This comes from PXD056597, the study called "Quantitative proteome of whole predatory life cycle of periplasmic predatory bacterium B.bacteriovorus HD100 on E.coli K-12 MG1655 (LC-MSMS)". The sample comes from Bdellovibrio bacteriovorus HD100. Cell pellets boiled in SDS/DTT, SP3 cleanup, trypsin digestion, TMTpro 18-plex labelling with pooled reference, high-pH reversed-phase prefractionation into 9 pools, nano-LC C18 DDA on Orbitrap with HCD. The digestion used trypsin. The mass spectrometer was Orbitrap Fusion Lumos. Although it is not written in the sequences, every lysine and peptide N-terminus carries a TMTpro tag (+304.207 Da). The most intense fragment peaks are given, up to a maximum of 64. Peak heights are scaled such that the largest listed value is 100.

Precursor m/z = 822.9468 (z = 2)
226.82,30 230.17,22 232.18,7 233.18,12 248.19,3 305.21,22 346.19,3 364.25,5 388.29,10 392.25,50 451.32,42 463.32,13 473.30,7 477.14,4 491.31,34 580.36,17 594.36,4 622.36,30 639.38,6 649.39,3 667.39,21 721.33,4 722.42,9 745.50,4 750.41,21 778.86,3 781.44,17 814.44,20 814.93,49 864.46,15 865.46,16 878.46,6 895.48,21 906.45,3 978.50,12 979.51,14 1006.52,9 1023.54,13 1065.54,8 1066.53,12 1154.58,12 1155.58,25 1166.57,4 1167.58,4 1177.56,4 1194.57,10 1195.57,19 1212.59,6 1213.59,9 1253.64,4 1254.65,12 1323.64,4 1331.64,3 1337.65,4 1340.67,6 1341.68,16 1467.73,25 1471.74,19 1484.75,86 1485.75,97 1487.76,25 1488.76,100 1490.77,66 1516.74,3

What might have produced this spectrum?
SVMQNNSEK (very strong)

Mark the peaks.
b1+ = 392.25, y1+ = 451.32, b2+ = 491.31, b3+ = 622.36, intact tag = 305.21, y5+ = 895.48, y3+ = 667.39, b4+ = 750.41, parent-NH3++ = 814.44, y4+ = 781.44, y2+ = 580.36, b5+ iso1 = 865.46, b5+ = 864.46, b6+ iso1 = 979.51, a2+ = 463.32, y6+ = 1023.54, y7+ = 1154.58, b6+ = 978.50, b8+ = 1194.57, a4+ = 722.42, y6-NH3+ = 1006.52, b7+ = 1065.54, b2-H2O+ = 473.30, y5-NH3+ = 878.46, a1+ = 364.25, y8+ = 1253.64, a8+ iso1 = 1167.58, a3+ = 594.36, a8+ = 1166.57, y3-H2O+ = 649.39

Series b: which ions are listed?
b1, b2, b3, b4, b5, b6, b7 and b8.